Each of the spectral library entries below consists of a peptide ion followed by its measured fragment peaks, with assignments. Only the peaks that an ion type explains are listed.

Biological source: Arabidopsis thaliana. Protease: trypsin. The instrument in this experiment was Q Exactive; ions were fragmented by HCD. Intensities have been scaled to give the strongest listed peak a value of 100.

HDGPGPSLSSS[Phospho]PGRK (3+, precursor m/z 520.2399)
#1 229.148[67] "y4(2+)"
#2 253.093[46] "b2"
#3 263.658[19] "y5-H3PO4(2+)"
#4 281.124[13] "b6(2+)"
#5 307.174[18] "y6-H3PO4(2+)"
#6 310.115[7] "b3"
#7 315.635[58] "b7-H2O(2+)"
#8 324.641[22] "b7(2+)"
#9 350.691[9] "y7-H3PO4(2+)"
#10 372.177[34] "b8-H2O(2+)"
#11 399.679[16] "y7(2+)"
#12 415.693[8] "b9-H2O(2+)"
#13 424.698[21] "b9(2+)"
#14 456.222[6] "y8(2+)"
#15 457.288[56] "y4"
#16 464.188[88] "b5"
#17 487.579[100] "p-H3PO4(3+)"
#18 514.235[33] "p-H2O(3+)"
#19 526.309[16] "y5-H3PO4"
#20 548.263[8] "y10(2+)"
#21 604.821[11] "y13-H3PO4(2+)"
#22 613.341[27] "y6-H3PO4"
#23 624.287[8] "y5"
#24 625.299[12] "y12(2+)"
#25 630.263[85] "b7-H2O"
#26 644.809[6] "y13-H2O(2+)"
#27 648.273[87] "b7"
#28 653.812[24] "y13(2+)"
#29 662.336[9] "y14-H3PO4(2+)"
#30 700.374[46] "y7-H3PO4"
#31 706.801[6] "b14(2+)"
#32 711.321[36] "y6"
#33 733.365[9] "a8"
#34 743.346[11] "b8-H2O"
#35 761.357[38] "b8"
#36 780.336[6] "y7-H2O"
#37 798.350[47] "y7"
#38 813.456[7] "y8-H3PO4"
#39 830.381[7] "b9-H2O"
#40 848.391[11] "b9"
#41 900.487[7] "y9-H3PO4"
#42 911.434[10] "y8"
#43 998.460[9] "y9"
#44 1004.443[17] "b11-H3PO4"
Certainty: secure, 99%

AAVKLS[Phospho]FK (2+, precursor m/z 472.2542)
#1 115.087[9] "a2"
#2 120.081[2] "imm(F)"
#3 129.102[14] "y1-H2O"
#4 130.086[3] "y1-NH3"
#5 143.082[9] "b2"
#6 147.113[6] "y1"
#7 228.171[1] "internal VK"
#8 242.150[2] "b3"
#9 294.182[5] "y2"
#10 302.695[2] "y5-H3PO4(2+)"
#11 363.204[1] "y3-H3PO4"
#12 387.748[8] "y7-H3PO4(2+)"
#13 401.217[3] "y6(2+)"
#14 423.266[100] "p-H3PO4(2+)"
#15 436.737[1] "y7(2+)"
#16 476.287[8] "y4-H3PO4"
#17 552.352[1] "b6-H3PO4"
#18 604.382[9] "y5-H3PO4"
#19 699.421[3] "b7-H3PO4"
#20 702.360[4] "y5"
#21 703.450[8] "y6-H3PO4"
#22 774.489[1] "y7-H3PO4"
#23 801.427[3] "y6"
Certainty: secure, 99%

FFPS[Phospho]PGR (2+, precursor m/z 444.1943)
#1 120.081[78] "imm(F)"
#2 175.119[2] "y1"
#3 248.138[5] "y5-H3PO4(2+)"
#4 265.059[4] "internal PS[Phospho]"
#5 267.149[71] "a2"
#6 295.144[14] "b2"
#7 297.126[95] "y5(2+)"
#8 329.193[16] "y3"
#9 370.660[6] "y6(2+)"
#10 398.214[3] "y4-H3PO4"
#11 495.267[100] "y5-H3PO4"
#12 496.191[2] "y4"
#13 593.244[33] "y5"
#14 642.335[1] "y6-H3PO4"
#15 740.315[1] "y6"
Certainty: secure, 99%